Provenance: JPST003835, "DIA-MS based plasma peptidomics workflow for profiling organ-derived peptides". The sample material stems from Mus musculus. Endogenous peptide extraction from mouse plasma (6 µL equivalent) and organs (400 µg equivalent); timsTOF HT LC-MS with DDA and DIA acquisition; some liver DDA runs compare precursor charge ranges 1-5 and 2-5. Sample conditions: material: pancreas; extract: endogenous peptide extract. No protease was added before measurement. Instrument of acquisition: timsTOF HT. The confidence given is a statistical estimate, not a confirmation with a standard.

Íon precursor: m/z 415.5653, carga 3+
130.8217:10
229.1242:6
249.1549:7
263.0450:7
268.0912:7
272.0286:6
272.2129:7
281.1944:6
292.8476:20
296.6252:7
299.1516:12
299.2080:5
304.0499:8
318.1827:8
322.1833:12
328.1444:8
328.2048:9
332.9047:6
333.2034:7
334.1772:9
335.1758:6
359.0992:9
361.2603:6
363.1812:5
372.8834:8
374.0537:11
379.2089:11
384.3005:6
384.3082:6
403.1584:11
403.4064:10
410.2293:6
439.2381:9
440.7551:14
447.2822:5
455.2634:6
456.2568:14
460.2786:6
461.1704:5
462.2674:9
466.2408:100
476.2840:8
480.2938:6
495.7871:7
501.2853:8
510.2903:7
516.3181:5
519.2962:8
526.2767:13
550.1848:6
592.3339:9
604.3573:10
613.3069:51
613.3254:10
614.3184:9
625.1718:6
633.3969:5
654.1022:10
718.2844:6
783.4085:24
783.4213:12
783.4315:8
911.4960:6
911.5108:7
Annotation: IKG internal at 299.21; GIF internal at 318.18; b3 at 334.18; b8-NH3²⁺ at 410.23; y8²⁺ at 456.26; b4 at 462.27; y4 at 466.24; b5-H2O at 501.29; b5 at 519.30; y5 at 613.31; y7 at 783.41; y8 at 911.51
Peptide candidates: {"GYIKGIFGFRS": 0.99}
Molecular formula: C60H89N15O14; Monoisotopic mass: 1243.6713 Da; Bond coverage: 5 of 10; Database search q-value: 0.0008; Source protein: Signal recognition particle subunit SRP68 (Srp68, Q8BMA6); Stretches of unproven order: G1-I3, G8-S11